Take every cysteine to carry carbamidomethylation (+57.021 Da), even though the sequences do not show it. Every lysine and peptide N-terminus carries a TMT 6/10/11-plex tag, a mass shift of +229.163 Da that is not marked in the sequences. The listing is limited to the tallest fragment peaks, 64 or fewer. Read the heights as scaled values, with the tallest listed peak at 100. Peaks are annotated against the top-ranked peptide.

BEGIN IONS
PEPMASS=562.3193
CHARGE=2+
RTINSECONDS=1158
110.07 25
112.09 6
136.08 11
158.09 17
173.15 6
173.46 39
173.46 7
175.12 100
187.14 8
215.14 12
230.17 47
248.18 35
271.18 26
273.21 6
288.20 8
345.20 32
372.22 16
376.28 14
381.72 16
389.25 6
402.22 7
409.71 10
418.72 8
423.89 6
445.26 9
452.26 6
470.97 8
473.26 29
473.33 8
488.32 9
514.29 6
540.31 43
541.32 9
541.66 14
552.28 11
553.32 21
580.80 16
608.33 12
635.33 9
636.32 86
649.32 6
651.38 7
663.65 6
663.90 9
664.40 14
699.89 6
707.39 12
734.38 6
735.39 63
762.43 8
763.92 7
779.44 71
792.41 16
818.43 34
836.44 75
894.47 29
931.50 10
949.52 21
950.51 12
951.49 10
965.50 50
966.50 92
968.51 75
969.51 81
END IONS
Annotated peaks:
* 175.12 = y1
* 636.32 = b4
* 836.44 = b6
* 779.44 = y7
* 230.17 = cleaved tag
* 818.43 = b6-H2O
* 345.20 = b1
* 271.18 = y2-NH3
* 949.52 = b7
* 553.32 = p-H2O++
* 158.09 = y1-NH3
* 608.33 = a4
* 931.50 = b7-H2O
* 488.32 = y4
* 288.20 = y2
* 402.22 = b2
* 112.09 = immonium R-NH3
Hits:
#1 DGSFTVLR (0.70)
#2 DGSFVTLR (0.20)

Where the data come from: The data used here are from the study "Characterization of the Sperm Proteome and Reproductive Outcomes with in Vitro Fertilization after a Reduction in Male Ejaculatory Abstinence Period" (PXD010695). organism=Homo sapiens. Recorded for this sample: material: sperm from semen; clinical group: normal. Protease used: trypsin. Mass spectrometer: Orbitrap Fusion. Fragmentation method: HCD.